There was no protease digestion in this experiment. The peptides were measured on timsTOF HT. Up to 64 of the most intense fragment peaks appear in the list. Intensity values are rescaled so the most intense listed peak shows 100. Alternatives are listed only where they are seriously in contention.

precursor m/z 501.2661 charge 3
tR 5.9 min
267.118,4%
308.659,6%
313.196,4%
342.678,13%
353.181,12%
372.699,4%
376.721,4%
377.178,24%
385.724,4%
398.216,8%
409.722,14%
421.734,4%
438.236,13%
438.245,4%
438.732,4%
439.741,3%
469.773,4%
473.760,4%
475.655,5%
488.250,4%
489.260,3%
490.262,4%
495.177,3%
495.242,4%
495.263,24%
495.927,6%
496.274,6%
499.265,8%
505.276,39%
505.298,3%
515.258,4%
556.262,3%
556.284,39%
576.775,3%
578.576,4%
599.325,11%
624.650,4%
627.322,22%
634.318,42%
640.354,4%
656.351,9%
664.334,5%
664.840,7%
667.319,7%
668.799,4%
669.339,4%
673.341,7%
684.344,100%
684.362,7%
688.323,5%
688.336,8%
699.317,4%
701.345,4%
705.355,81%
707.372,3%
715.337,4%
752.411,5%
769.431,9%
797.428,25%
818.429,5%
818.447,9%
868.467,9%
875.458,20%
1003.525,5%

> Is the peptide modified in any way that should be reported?
Nope.

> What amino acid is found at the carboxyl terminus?
It is arginine (R).

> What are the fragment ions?
y3 +SDR = 377.178; y4 +K = 505.276; y5 +E = 634.318; y6 +A = 705.355; y6²⁺ = 353.181; y7 +L = 818.429; y7²⁺ = 409.722; y8 +G = 875.458; y8²⁺ = 438.236; y9²⁺ +A = 473.760; y10 +G = 1003.525; y14²⁺ = 673.341; b4 = 398.216; b5 +T = 499.265; b6 +G = 556.284; b7 +A = 627.322; b8 +G = 684.344; b8²⁺ = 342.678; b9 +L = 797.428; b10 +A = 868.467; b14²⁺ = 664.334; y4-NH3 = 488.250; y5-H2O²⁺ = 308.659; y6-NH3 = 688.323; b8-NH3 = 667.319; a3 = 313.196; a7 = 599.325; a8 = 656.351; a9 = 769.431; p-H2O³⁺ = 495.263; b14²⁺+i = 664.840

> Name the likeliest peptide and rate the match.
RSPGTGAGLAEKSDR
Posterior probability: 0.99

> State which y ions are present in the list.
y3, y4, y5, y6, y7, y8, y9, y10 and y14.

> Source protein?
Gap junction beta-1 protein (Gjb1, P28230), residues 265 to 279.

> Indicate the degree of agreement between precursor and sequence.
Calculated m/z 501.2621 implies an error of +8.0 ppm.

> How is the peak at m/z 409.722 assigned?
m/z 409.722 = y7²⁺; the last 7 residues (LAEKSDR), charge 2+.